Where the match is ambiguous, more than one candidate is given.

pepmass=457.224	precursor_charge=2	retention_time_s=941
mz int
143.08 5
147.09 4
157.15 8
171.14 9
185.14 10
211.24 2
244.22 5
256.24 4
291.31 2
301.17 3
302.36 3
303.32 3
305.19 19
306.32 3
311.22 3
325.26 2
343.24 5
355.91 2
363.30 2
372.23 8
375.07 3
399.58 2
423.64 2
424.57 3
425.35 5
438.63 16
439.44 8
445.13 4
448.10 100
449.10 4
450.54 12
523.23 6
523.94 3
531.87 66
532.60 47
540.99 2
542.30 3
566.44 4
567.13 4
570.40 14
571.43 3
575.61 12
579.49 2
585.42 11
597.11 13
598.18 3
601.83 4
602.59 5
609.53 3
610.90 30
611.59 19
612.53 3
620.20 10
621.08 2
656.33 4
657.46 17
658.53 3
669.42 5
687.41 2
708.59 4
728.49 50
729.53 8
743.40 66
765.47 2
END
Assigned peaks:
147.09,y1
291.31,y3
585.42,y5
656.33,y6
743.40,y7
372.23,y7²⁺
171.14,b2
311.22,b4-H2O
448.10,prec-H2O²⁺
Peptide call: AVSAFM[+15.9949]SGK - 0.95
Formula: C39H64N10O13S
Calculated monoisotopic mass: 912.4375 Da

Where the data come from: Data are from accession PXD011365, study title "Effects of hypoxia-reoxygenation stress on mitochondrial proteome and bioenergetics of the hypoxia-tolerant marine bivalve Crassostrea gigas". organism=Magallana gigas. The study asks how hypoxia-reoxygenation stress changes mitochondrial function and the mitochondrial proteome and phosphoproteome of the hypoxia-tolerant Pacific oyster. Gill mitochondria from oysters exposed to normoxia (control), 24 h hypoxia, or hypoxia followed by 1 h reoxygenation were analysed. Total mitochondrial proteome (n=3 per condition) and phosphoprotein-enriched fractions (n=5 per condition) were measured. The sample: material: gill mitochondria. The protease here was trypsin. Fragmentation by CID. MS2 resolution: low (0.5 m/z tolerance).